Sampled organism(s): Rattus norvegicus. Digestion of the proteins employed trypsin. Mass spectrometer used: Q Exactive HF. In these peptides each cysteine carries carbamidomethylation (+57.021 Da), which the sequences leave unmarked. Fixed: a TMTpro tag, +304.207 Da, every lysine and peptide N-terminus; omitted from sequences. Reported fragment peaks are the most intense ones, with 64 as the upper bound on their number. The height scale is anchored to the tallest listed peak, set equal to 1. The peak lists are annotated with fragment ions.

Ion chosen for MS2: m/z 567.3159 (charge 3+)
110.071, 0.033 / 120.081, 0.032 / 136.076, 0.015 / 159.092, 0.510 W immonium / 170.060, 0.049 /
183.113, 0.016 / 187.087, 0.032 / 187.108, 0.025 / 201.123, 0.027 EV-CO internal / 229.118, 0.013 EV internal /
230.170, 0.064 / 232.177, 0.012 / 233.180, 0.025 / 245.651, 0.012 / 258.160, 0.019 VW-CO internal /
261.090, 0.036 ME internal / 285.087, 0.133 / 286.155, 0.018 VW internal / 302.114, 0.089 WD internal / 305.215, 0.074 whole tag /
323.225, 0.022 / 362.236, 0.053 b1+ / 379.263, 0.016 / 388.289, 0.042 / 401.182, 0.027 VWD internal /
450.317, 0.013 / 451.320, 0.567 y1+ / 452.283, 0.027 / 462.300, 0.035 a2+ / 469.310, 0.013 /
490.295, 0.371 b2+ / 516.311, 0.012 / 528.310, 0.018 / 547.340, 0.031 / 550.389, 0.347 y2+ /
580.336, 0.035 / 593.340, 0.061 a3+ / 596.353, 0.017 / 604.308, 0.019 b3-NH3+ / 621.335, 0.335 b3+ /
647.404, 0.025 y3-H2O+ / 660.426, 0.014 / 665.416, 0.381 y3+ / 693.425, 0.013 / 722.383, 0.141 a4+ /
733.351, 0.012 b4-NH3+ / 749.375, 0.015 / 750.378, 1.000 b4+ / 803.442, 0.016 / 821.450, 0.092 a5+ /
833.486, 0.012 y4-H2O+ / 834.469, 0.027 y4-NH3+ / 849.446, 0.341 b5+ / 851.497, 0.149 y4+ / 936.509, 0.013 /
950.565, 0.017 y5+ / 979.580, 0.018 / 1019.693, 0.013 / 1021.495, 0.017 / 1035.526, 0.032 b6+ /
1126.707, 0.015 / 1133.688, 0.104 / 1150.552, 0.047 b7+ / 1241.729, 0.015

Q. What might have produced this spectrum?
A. GQMEVWDVK
Confidence in the match: 99%
Other possibilities: none close

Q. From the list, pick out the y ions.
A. y1, y2, y3, y4 and y5.

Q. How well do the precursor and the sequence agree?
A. Since the calculated m/z is 567.3160, the error works out to -0.1 ppm.